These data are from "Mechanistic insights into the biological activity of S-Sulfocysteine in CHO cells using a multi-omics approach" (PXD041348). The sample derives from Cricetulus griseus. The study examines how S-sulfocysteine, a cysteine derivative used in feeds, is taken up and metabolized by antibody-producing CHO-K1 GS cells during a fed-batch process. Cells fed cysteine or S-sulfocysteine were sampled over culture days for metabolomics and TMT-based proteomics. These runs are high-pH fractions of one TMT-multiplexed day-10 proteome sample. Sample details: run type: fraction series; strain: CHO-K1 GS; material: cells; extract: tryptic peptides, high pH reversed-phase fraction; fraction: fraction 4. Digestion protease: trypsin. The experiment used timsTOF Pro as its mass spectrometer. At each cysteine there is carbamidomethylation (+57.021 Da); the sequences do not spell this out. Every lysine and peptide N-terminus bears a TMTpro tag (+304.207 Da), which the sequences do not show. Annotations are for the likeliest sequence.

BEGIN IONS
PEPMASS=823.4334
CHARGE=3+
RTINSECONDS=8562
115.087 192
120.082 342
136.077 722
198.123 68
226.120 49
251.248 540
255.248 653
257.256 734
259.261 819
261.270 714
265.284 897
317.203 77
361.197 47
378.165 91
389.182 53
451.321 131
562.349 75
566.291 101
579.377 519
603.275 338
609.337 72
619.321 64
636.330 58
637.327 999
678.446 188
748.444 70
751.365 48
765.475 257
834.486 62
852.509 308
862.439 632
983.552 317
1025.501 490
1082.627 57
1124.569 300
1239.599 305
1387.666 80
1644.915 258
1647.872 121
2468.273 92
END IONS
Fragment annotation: 120.08 -> imm(F) | 136.08 -> imm(Y) | 198.12 -> int PQ-CO | 226.12 -> int PQ | 378.17 -> int YVD | 389.18 -> int PQY | 451.32 -> y1 | 562.35 -> y2-NH3 | 566.29 -> b2 | 579.38 -> y2 | 603.28 -> int PQYVD | 609.34 -> a3 | 619.32 -> b3-H2O | 637.33 -> b3 | 678.45 -> y3 | 748.44 -> y4-NH3 | 765.48 -> y4 | 852.51 -> y5 | 862.44 -> b5 | 983.55 -> y6 | 1025.50 -> b6 | 1082.63 -> y7 | 1124.57 -> b7 | 1239.60 -> b8 | 2468.27 -> prec
Assignment: CTAPQYVDFVMSSVQK [0.99]
Chemical formula: C97[13C]14H176N22[15N]4O32S2
Calculated monoisotopic mass: 2467.2736 Da
Precursor error: +1.9 ppm
Share of listed intensity explained: 56%
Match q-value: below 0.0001
Measured neutral mass: 2467.278 Da
Order not fixed by the main ion series: C1-T2, P4-Q5